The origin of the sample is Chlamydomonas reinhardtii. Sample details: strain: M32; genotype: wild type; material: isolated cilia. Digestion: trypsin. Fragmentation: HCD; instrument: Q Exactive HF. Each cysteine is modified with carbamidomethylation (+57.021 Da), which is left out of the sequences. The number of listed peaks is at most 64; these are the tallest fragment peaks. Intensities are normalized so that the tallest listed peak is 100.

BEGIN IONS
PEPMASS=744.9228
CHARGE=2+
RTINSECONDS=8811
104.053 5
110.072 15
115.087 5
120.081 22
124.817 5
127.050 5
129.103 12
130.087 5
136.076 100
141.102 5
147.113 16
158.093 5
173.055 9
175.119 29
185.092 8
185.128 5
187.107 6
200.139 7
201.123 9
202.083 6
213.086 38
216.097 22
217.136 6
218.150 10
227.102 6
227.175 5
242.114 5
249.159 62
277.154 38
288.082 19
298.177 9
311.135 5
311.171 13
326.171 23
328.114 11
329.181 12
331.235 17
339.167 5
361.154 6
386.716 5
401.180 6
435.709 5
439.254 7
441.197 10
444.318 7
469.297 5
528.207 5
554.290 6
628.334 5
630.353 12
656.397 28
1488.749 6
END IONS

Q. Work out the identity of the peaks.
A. immonium Y 136.076, a2 249.159, b2 277.154, int(DP) 213.086, y6 656.397, int(IDP) 326.171, int(SQ) 216.097, y3 331.235, y1 147.113, int(LSQ-H2O) 311.171, y1-H2O 129.103, int(LSQ) 329.181, int(DPD) 328.114, y2 218.150, int(IDPD) 441.197, y2-NH3 201.123, int(DP-CO) 185.092, y2-H2O 200.139, int(PDIL) 439.254, y4 444.318, int(LA) 185.128, int(LL) 227.175, y1-NH3 130.087

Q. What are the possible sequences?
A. YLLSQIDPDILAK (confidence 0.99)

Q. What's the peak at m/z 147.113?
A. The ion observed at m/z 147.113 is y1. It represents the last residue (K), charge 1+.